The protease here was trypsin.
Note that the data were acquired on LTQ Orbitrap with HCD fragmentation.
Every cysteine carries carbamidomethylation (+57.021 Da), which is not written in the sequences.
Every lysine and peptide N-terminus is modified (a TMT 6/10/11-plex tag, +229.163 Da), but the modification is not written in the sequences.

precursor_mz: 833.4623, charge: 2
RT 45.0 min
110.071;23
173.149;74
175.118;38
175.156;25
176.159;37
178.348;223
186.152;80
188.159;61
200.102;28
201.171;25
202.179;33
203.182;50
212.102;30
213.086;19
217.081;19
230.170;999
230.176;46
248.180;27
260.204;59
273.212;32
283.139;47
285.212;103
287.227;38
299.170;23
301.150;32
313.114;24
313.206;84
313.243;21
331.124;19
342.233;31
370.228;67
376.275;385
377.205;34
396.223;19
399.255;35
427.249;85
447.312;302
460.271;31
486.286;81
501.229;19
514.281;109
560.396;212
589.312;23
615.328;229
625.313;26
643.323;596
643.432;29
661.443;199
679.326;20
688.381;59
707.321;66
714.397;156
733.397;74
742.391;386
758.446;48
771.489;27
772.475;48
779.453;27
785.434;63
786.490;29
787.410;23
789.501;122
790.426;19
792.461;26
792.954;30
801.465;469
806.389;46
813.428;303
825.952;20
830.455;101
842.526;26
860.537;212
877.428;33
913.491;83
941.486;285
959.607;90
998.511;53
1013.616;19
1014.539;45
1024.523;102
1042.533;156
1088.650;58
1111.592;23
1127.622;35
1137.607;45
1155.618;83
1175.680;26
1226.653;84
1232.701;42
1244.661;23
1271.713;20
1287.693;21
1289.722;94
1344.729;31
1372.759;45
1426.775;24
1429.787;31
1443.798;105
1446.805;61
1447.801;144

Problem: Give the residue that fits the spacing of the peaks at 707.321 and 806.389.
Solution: The peaks are 99.068 apart, matching valine (V) with residue mass 99.068.

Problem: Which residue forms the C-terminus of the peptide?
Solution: K (lysine).

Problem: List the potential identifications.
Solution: M[+15.9949]GGSEVAQTLAK (0.99)

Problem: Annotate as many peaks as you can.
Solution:
| m/z | ion |
|---|---|
| 230.170 | tag ion |
| 283.139 | internal-AQT-H2O |
| 299.170 | internal-VAQ |
| 301.150 | internal-AQT |
| 331.124 | internal-GGSE |
| 370.228 | b2-CH4SO |
| 376.275 | y1 |
| 377.205 | b1 |
| 427.249 | b3-CH4SO |
| 447.312 | y2 |
| 514.281 | b4-CH4SO |
| 560.396 | y3 |
| 643.323 | b5-CH4SO |
| 643.432 | y4-H2O |
| 661.443 | y4 |
| 679.326 | a5 |
| 707.321 | b5 |
| 742.391 | b6-CH4SO |
| 771.489 | y5-H2O |
| 772.475 | y5-NH3 |
| 789.501 | y5 |
| 801.465 | prec-CH4SO(2+) |
| 806.389 | b6 |
| 813.428 | b7-CH4SO |
| 842.526 | y6-H2O |
| 860.537 | y6 |
| 877.428 | b7 |
| 941.486 | b8-CH4SO |
| 959.607 | y7 |
| 1042.533 | b9-CH4SO |
| 1088.650 | y8 |
| 1155.618 | b10-CH4SO |
| 1175.680 | y9 |
| 1226.653 | b11-CH4SO |
| 1232.701 | y10 |
| 1271.713 | y11-H2O |
| 1289.722 | y11 |

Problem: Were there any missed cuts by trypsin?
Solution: None were missed.

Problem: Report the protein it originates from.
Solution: Aminopeptidase B (RNPEP, Q9H4A4, Homo sapiens), residues 612 to 623.

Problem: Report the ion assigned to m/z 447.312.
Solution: m/z 447.312: y2, the last 2 residues (AK), charge 1+.

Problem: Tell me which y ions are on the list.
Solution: y1, y2, y3, y4, y5, y6, y7, y8, y9, y10 and y11.